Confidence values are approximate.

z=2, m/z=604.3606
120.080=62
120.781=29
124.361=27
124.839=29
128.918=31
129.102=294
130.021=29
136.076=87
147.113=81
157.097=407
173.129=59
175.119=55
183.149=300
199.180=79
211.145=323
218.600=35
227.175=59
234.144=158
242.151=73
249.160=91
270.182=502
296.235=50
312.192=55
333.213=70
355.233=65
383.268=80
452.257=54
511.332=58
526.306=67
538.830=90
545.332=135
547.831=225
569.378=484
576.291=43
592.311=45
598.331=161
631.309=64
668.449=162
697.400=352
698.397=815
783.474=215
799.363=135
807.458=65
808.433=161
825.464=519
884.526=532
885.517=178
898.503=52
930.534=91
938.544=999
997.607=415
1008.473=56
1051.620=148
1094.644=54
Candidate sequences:
#1 (carb)-LLLQVQHVSK (85%)
PTMs: carbamylation on the N-terminus; Observed mass: 1206.707 Da; Stretches of unproven order: Q6-H7
Interpreted peaks:
ion	m/z
y(1)+ +K	147.113
y(2)+ +S	234.144
y(3)+ +V	333.213
y(5)+ +QH	598.331
y(6)+ +V	697.400
y(7)+ +Q	825.464
y(8)+ +L	938.544
y(9)+ +L	1051.620
b(1)+ +(carb)-L	157.097
b(2)+ +L	270.182
b(3)+ +L	383.268
b(4)+ +Q	511.332
y(4)-H2O+	452.257
y(7)-H2O+	807.458
y(7)-NH3+	808.433
a(1)+	129.102
int(LL-CO)	199.180
int(LL)	227.175
int(LQ)	242.151
int(LLQ)	355.233

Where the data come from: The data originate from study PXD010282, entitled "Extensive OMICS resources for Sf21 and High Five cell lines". The study's record names Spodoptera frugiperda and Trichoplusia ni. Sample conditions: strain: High Five; material: cells; extract: tryptic peptides, high pH reversed-phase prefractionated; method: MaxQuant Andromeda peak list, HCD FTMS. Peptides were generated by digestion with trypsin. Peaks come from MaxQuant's processed lists, in which most multiply charged fragments are given as 1+.